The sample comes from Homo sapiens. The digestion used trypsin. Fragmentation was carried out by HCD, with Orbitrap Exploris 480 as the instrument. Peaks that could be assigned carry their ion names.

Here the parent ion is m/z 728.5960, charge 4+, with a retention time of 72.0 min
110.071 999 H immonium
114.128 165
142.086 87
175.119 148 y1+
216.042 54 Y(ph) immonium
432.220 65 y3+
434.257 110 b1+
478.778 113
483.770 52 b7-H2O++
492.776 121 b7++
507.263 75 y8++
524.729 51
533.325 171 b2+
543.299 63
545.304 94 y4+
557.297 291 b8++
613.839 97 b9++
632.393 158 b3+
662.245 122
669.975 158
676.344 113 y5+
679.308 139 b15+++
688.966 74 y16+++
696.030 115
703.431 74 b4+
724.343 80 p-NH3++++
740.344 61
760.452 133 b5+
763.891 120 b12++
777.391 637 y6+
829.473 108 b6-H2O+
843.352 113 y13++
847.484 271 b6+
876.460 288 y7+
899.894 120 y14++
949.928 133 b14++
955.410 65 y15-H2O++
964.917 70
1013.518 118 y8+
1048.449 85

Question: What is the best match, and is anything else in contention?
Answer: (tmtpro)-EVVAGSHELGQDY(ph)EHVTMLQER
Conf.: almost certain

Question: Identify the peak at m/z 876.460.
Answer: m/z 876.460 = y7+; the last 7 residues (VTMLQER), charge 1+.

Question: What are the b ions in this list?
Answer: b1, b2, b3, b4, b5, b6, b7, b8, b9, b12, b14 and b15.

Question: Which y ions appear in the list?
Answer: y1, y3, y4, y5, y6, y7, y8, y13, y14 and y16.

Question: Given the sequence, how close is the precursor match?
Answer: That is an error of +0.2 ppm, since the calculated m/z is 728.5959.